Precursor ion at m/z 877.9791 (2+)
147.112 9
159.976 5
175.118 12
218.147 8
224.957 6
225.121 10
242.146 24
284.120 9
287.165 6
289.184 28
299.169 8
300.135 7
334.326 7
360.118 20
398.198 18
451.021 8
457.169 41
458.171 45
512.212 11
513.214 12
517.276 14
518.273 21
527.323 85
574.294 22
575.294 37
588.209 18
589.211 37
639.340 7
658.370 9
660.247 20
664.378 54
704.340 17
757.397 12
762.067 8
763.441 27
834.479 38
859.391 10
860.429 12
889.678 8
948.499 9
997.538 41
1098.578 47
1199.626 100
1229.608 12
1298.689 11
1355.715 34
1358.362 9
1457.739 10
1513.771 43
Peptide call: LQGTGVTTYAVHPGVVR
Match confidence: fairly confident
Close rivals: none in contention
PTMs: none; Matched intensity: 52%; Protein's organism: Homo sapiens; Neutral mass: 1753.944 Da; Order not fixed by the main ion series: L1-Q2, P13-V16
Assignments:
ion	m/z
y11	1199.626
y5	527.323
y6	664.378
y10	1098.578
y15	1513.771
y9	997.538
y8	834.479
y13	1355.715
y7	763.441
b2	242.146
y1	175.118
y15++	757.397
y12	1298.689
b2-NH3	225.121
b3	299.169
b7-H2O	639.340

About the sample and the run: Sample origin: Homo sapiens. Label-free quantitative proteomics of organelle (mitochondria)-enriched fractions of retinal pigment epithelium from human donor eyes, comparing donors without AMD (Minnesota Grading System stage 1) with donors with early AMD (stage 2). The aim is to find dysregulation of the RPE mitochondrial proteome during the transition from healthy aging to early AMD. The sample: material: retinal pigment epithelium, organelle-enriched fraction; clinical group: no AMD (Minnesota Grading System stage 1). The protease used was trypsin. Spectra were acquired on Orbitrap Fusion Lumos.